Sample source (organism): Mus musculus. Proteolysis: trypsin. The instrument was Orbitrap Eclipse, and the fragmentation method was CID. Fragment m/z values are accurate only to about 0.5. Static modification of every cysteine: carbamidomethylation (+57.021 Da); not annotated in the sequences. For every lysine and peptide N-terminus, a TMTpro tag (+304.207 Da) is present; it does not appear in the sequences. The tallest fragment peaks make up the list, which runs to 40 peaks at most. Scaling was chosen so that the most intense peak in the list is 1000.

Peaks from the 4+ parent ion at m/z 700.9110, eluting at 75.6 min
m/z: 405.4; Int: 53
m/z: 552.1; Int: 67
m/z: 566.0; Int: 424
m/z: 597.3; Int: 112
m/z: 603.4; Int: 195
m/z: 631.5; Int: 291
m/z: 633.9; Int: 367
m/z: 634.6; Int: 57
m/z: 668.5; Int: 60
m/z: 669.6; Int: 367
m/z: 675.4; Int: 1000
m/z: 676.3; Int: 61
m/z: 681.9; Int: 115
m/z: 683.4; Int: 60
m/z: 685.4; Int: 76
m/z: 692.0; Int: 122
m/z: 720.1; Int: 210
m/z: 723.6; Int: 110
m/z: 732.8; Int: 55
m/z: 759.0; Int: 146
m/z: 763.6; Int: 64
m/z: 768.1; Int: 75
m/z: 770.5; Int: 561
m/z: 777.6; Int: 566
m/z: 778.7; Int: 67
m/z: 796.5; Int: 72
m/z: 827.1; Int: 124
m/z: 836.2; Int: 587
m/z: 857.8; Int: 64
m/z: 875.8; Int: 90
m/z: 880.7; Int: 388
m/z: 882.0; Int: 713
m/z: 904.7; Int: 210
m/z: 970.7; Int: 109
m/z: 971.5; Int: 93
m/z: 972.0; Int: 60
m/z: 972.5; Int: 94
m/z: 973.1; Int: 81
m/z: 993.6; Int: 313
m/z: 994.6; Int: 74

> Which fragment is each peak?
777.6 = y4, 633.9 = y6²⁺, 720.1 = y8²⁺, 770.5 = y9²⁺, 836.2 = y10²⁺, 904.7 = y11²⁺, 603.4 = y11³⁺, 597.3 = b2, 880.7 = b5, 993.6 = b6, 566.0 = b7²⁺, 631.5 = b8²⁺, 681.9 = b9²⁺, 768.1 = b11²⁺, 796.5 = b12²⁺, 675.4 = b13³⁺, 827.1 = y10-H2O²⁺, 723.6 = b10-H2O²⁺, 759.0 = b11-H2O²⁺, 668.5 = a3, 778.7 = y4 isotope, 994.6 = b6 isotope

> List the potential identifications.
EYVIALHMTTAGKPTQK, 0.99

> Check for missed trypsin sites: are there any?
Zero missed sites.

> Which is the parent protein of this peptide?
Recoverin (Rcvrn, P34057), residues 85 to 101.

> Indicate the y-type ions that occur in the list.
y4, y6, y8, y9, y10 and y11.